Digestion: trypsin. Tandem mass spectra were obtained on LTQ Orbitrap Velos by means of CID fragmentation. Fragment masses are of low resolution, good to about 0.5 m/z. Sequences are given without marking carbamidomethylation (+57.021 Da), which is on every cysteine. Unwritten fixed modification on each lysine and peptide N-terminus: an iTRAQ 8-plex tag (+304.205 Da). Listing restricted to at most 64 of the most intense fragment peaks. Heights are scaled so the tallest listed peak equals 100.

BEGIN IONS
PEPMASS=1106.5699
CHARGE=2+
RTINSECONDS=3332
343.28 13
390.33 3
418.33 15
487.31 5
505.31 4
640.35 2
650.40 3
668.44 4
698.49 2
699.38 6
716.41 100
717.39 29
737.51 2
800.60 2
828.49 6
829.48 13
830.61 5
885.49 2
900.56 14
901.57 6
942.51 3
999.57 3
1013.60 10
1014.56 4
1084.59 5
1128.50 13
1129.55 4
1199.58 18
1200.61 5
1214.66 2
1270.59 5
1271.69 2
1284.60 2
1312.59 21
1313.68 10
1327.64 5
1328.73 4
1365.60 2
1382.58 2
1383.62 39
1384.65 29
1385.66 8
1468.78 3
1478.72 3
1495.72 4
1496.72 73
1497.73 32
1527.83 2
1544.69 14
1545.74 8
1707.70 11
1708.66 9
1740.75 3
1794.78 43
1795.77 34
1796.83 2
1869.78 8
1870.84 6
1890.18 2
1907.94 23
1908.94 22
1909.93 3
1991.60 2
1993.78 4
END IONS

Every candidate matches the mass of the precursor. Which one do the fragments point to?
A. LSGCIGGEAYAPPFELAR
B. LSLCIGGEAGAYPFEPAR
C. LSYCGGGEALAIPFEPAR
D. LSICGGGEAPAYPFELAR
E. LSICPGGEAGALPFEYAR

C = LSYCGGGEALAIPFEPAR.

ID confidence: high, 99%
Peak assignments: {"y3": 343.28, "a1": 390.33, "b1": 418.33, "b2-18": 487.31, "b2": 505.31, "a3": 640.35, "b3-18": 650.40, "b3": 668.44, "y6-18": 698.49, "y6-17": 699.38, "y6": 716.41, "y6 13C": 717.39, "b4": 828.49, "y7": 829.48, "y7 13C": 830.61, "b5": 885.49, "y8": 900.56, "y8 13C": 901.57, "b6": 942.51, "b7": 999.57, "y9": 1013.60, "y9 13C": 1014.56, "y10": 1084.59, "b8": 1128.50, "b8 13C": 1129.55, "b9": 1199.58, "b9 13C": 1200.61, "y12": 1270.59, "y12 13C": 1271.69, "a10": 1284.60, "b10": 1312.59, "b10 13C": 1313.68, "y13": 1327.64, "y13 13C": 1328.73, "b11-18": 1365.60, "b11": 1383.62, "a12": 1468.78, "b12-18": 1478.72, "b12": 1496.72, "b12 13C": 1497.73, "y15-17": 1527.83, "y15": 1544.69, "y15 13C": 1545.74, "y16": 1707.70, "y16 13C": 1708.66, "b14": 1740.75, "y17": 1794.78, "y17 13C": 1795.77, "b15": 1869.78, "b15 13C": 1870.84}